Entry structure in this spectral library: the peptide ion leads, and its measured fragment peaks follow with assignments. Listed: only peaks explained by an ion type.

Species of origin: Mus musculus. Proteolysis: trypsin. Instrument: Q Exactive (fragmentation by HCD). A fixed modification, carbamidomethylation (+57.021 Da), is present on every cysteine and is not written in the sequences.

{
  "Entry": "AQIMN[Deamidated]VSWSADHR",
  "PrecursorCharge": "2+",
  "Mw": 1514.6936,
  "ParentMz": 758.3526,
  "peaks": [[110.071, 4, "immonium H"], [158.091, 2, "y1-NH3+"], [172.107, 3, "a2+"], [175.118, 24, "y1+"], [183.076, 26, "b2-NH3+"], [187.107, 2, "int(VS)"], [200.102, 96, "b2+"], [214.154, 3, "int(QI-CO)"], [217.136, 6, "int(IM-CO)"], [242.149, 2, "int(QI)"], [245.131, 5, "int(IM)"], [247.073, 4, "int(MN[Deamidated])"], [294.166, 4, "y2-H2O+"], [295.150, 2, "y2-NH3+"], [296.159, 3, "b3-NH3+"], [312.177, 100, "y2+"], [313.186, 27, "b3+"], [360.157, 9, "int(IMN[Deamidated])"], [427.202, 4, "y3+"], [498.239, 4, "y4+"], [542.225, 3, "b5-NH3+"], [559.252, 3, "b5+"], [585.271, 19, "y5+"], [602.267, 2, "y10++"], [658.318, 3, "b6+"], [771.349, 18, "y6+"], [840.374, 5, "y7-H2O+"], [841.362, 3, "y7-NH3+"], [858.382, 58, "y7+"], [957.450, 24, "y8+"], [1054.465, 3, "y9-H2O+"], [1071.492, 11, "b10-H2O+"], [1072.480, 28, "y9+"], [1185.510, 4, "y10-H2O+"], [1203.514, 30, "y10+"], [1316.604, 17, "y11+"]]
}
Match probability: 98%

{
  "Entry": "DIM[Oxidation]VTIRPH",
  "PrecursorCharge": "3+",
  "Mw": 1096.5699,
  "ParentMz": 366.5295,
  "peaks": [[86.097, 60, "immonium L/I"], [88.039, 30, "a1+"], [110.071, 10, "immonium H"], [156.076, 8, "y1+"], [201.122, 100, "a2+"], [219.115, 25, "int(M[Oxidation]V-CO)"], [229.117, 6, "b2+"], [235.118, 5, "y2-H2O+"], [247.110, 4, "int(M[Oxidation]V)"], [253.128, 10, "y2+"], [312.184, 7, "y5++"], [361.717, 4, "y6++"], [371.239, 6, "int(TIR)"], [409.230, 6, "y3+"], [522.313, 14, "y4+"], [623.360, 42, "y5+"], [722.428, 9, "y6+"]]
}
Match probability: 99%

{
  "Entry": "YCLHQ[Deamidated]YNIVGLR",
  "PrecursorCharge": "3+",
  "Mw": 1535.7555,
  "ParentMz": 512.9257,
  "peaks": [[110.071, 17, "immonium H"], [136.075, 100, "immonium Y"], [158.092, 7, "y1-NH3+"], [175.118, 24, "y1+"], [223.155, 3, "int(LH-CO)"], [251.149, 8, "int(LH)"], [267.108, 4, "int(HQ[Deamidated])"], [324.100, 3, "b2+"], [328.197, 4, "y3-NH3+"], [345.223, 35, "y3+"], [380.192, 4, "int(LHQ[Deamidated])"], [411.179, 4, "int(CLH)"], [427.266, 4, "y4-NH3+"], [444.292, 41, "y4+"], [490.700, 3, "b7++"], [540.223, 3, "int(CLHQ[Deamidated])"], [544.214, 2, "int(HQ[Deamidated]YN)"], [546.248, 3, "a4+"], [550.795, 5, "y9++"], [557.376, 9, "y5+"], [574.243, 5, "b4+"], [671.417, 7, "y6+"], [675.291, 3, "a5+"], [703.286, 8, "b5+"], [834.483, 5, "y7+"], [866.345, 6, "b6+"], [963.524, 6, "y8+"], [980.391, 10, "b7+"]]
}
Match probability: 99%